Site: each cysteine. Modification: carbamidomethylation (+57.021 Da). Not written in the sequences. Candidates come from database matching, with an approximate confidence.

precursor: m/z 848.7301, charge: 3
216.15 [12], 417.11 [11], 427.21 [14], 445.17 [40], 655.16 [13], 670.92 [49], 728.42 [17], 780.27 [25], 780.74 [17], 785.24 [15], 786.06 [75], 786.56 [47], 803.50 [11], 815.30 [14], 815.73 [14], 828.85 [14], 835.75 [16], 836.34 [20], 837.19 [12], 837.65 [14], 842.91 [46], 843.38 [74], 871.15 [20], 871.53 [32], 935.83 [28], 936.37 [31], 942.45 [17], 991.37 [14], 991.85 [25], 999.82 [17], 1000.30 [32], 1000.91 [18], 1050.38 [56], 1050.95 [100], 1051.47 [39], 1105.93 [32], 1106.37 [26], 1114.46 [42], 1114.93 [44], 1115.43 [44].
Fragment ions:
y4	417.11
y6 +TH	655.16
y9 +GTE	942.45
y12^2 +QNR	670.92
y13^2 +D	728.42
y15^2 +TN	836.34
y16^2 +A	871.53
y17^2 +E	935.83
y18^2 +Q	1000.30
y19^2 +T	1050.95
y20^2 +Q	1114.93
y22^3 +SK	815.30
b4	445.17
b7 +TQE	803.50
b4-18	427.21
precursor-18^3	842.91
Proposed peptide: TSKQTQEATNDQNRGTETHGQGR
Match probability: 99%
Molecular formula: C98H162N38O42
Monoisotopic mass: 2543.1709 Da
Backbone bonds with an ion: 12 of 22
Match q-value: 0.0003
Species: Homo sapiens
Measured neutral mass: 2543.168 Da
Order not shown by the fragments: S2-K3, T9-N10, Q12-R14, G15-E17, T18-H19, G20-R23

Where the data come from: Taxonomy: Homo sapiens. Sample details: material: cervical cytology cells (ThinPrep liquid-based sample); method: Orbitrap Fusion Lumos, DDA. Proteins were subjected to digestion with trypsin. Fragment tolerance: 0.5 m/z.